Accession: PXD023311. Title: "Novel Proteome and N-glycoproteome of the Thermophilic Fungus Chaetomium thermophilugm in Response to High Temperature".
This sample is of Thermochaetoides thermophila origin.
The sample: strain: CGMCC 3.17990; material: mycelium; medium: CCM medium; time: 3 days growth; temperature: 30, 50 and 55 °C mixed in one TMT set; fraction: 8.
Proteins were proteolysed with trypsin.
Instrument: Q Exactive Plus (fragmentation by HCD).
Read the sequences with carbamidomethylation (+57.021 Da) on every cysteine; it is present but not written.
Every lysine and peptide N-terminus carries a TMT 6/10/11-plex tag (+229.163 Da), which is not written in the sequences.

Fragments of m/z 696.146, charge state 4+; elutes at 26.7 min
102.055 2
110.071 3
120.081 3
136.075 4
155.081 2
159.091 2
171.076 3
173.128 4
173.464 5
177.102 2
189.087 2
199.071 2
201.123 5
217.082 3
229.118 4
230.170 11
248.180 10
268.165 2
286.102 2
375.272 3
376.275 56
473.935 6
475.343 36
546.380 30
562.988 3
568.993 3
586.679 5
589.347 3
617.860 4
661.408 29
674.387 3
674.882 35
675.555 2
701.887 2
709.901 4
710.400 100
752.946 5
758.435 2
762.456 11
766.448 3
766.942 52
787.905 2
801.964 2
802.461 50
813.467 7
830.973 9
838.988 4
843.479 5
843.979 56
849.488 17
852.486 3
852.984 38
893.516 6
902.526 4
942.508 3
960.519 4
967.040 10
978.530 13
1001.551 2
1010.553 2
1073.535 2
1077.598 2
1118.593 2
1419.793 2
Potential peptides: {"TFVRPIYAGNAIATVESTDAVK": "very high"}
Modifications: only the fixed ones | Backbone bonds with an ion: 14 of 21 | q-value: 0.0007 | Source protein: Probable electron transfer flavoprotein subunit alpha (CTHT_0034170, G0S648) | Precursor neutral mass: 2780.555 Da | Order taken from the database: T1-A8
Peak identities:
- imm E, 102.06
- imm F, 120.08
- imm Y, 136.08
- int ST-18, 171.08
- int TV-28, 173.13
- int ST, 189.09
- int ES-18, 199.07
- int TV, 201.12
- int ES, 217.08
- int VE, 229.12
- intact tag, 230.17
- y1, 376.28
- y2, 475.34
- y3, 546.38
- b8^2, 589.35
- b9^2, 617.86
- y4, 661.41
- b10^2, 674.88
- b11-17^2, 701.89
- b11^2, 710.40
- b12-17^2, 758.44
- y5, 762.46
- b12^2, 766.94
- b13^2, 802.46
- b14-18^2, 843.98
- y6, 849.49
- b14^2, 852.98
- b15-18^2, 893.52
- b15^2, 902.53
- y7-18, 960.52
- b16^2, 967.04
- y7, 978.53
- b17-18^2, 1001.55
- b17^2, 1010.55
- y8, 1077.60
- b19^2, 1118.59
- b11, 1419.79